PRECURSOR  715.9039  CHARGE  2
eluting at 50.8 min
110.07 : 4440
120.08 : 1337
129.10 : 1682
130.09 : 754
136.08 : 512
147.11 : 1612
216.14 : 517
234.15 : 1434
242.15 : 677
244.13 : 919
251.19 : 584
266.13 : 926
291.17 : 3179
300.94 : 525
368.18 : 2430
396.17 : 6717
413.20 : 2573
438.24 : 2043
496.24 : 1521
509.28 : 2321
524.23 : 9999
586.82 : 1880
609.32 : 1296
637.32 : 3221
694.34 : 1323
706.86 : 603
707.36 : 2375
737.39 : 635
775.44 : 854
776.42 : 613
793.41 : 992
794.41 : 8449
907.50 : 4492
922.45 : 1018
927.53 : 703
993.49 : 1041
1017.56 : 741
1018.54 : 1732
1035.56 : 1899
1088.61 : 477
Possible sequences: {"GAIYVIDVASPTPK": "60%"}
Ions assigned:
- 129.10: y1-H2O+
- 130.09: y1-NH3+
- 136.08: imm. Y
- 147.11: y1+
- 242.15: b3+
- 586.82: y11-NH3++
- 927.53: y9+

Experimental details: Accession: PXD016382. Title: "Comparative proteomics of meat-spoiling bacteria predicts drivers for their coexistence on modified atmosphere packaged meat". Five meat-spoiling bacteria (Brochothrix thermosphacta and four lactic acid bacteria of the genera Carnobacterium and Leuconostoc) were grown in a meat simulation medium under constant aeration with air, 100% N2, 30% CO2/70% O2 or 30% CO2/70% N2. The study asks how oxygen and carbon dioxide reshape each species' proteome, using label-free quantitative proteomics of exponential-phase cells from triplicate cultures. The sample: material: bacterial cells; medium: meat simulation medium; time: exponential growth phase. The protein sample was treated with trypsin for digestion. Setup: Q Exactive HF-X, HCD.